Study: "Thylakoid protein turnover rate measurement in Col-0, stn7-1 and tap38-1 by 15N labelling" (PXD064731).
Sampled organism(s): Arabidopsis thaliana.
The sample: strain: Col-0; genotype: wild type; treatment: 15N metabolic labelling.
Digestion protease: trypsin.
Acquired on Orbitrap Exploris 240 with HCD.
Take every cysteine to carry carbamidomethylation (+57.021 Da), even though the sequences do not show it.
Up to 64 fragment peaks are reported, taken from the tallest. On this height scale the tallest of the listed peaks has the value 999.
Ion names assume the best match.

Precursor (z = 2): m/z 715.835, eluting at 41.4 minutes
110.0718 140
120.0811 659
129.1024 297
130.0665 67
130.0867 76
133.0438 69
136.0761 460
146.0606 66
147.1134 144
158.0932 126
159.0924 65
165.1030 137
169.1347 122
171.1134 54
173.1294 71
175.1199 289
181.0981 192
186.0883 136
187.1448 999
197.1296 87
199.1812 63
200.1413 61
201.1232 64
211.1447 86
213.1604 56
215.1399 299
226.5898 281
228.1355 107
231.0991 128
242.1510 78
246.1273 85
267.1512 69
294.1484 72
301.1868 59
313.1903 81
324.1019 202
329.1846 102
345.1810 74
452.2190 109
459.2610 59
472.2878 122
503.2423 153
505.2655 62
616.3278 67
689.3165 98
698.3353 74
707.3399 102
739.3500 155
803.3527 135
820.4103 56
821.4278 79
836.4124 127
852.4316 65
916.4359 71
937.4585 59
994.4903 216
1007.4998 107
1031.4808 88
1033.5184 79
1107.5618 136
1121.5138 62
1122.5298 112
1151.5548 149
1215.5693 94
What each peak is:
ion	m/z
y1 +R	175.12
y4 +PCA	503.24
y5 +L	616.33
y7 +GY	836.41
y8 +T	937.46
y9 +G	994.49
y10 +L	1107.56
b2 +YC	324.10
y1-NH3	158.09
LGTG internal	329.18
imm C(cam)	133.04
imm Y	136.08
What it could be: {"YCLGTGYLPCAR": "very strong, 99%"}
Mods: only the fixed ones
Formula: C62H95N17O18S2
Bonds covered: 7 of 11
Stretches of unproven order: Y1-C2, G6-Y7, P9-A11